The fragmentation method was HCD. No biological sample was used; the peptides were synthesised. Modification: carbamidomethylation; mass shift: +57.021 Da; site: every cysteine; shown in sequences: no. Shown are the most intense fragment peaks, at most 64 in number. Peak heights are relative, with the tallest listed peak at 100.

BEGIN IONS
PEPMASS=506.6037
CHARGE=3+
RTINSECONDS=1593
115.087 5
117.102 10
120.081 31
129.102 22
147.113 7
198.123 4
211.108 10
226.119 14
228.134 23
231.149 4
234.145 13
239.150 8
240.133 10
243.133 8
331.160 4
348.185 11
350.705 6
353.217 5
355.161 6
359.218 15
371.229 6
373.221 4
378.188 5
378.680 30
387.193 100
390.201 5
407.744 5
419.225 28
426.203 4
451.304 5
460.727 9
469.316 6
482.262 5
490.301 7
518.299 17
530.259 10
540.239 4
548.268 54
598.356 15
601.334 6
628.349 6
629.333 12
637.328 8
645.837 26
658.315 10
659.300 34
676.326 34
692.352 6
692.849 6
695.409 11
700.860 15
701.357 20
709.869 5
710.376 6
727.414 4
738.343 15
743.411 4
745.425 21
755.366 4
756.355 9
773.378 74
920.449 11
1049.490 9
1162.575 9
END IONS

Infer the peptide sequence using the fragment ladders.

Given a precursor m/z of 506.6037 and a charge of 3+, the neutral mass equals 1516.789 Da.

With water plus a proton (19.018) as the starting point, the y ladder from the C-terminus reads:
y1 147.113: +128.095 = K
y2 234.145: +87.032 = S
y3 348.185: +114.040 = N
y4 419.225: +71.040 = A
y5 548.268: +129.043 = E
y6 676.326: +128.058 = Q
y7 773.378: +97.052 = P
y8 920.449: +147.071 = F
y9 1049.490: +129.041 = E
y10 1162.575: +113.085 = L/I
Subtract the last y ion from the whole peptide (MH+): 355.22 = a gap (residues unknown)

b series from the N-terminal end, starting value H+ (1.007):
b2 228.134: +227.127 = possibly A + R, or L/I + N, or Q + V (order not shown)
b4 469.316: +241.182 = possibly K + L/I (order not shown)
b5 598.356: +129.040 = E
b6 745.425: +147.069 = F

Across the two ladders, b 228.134 to the complement of y 1162.575: 128.09 = K

The steps fix (227.127 Da)KLEFPQEANSK, where a mass stands for residues that they leave open. L = Leu or Ile.

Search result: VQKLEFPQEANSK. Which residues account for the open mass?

227.127: VQ, 227.127 by calculation
The peptide's calculated mass is 1516.789 Da.

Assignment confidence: 99%
Annotation: 147.113 (y(1)), 234.145 (y(2)), 348.185 (y(3)), 419.225 (y(4)), 548.268 (y(5)), 676.326 (y(6)), 773.378 (y(7)), 387.193 (y(7)²⁺), 920.449 (y(8)), 460.727 (y(8)²⁺), 1049.490 (y(9)), 1162.575 (y(10)), 645.837 (y(11)²⁺), 709.869 (y(12)²⁺), 228.134 (b(2)), 469.316 (b(4)), 598.356 (b(5)), 745.425 (b(6)), 129.102 (y(1)-H2O), 331.160 (y(3)-NH3), 530.259 (y(5)-H2O), 658.315 (y(6)-H2O), 659.300 (y(6)-NH3), 755.366 (y(7)-H2O), 756.355 (y(7)-NH3), 378.188 (y(7)-H2O²⁺), 378.680 (y(7)-NH3²⁺), 637.328 (y(11)-NH3²⁺), 700.860 (y(12)-H2O²⁺), 701.357 (y(12)-NH3²⁺), 211.108 (b(2)-NH3), 451.304 (b(4)-H2O), 727.414 (b(6)-H2O), 198.123 (internal-PQ-CO), 226.119 (internal-PQ), 243.133 (internal-LE), 353.217 (internal-KLE-H2O), 355.161 (internal-PQE), 371.229 (internal-KLE), 390.201 (internal-LEF), 518.299 (internal-KLEF), 540.239 (internal-PQEAN), 120.081 (immonium F), 710.376 (y(12)²⁺ 13C)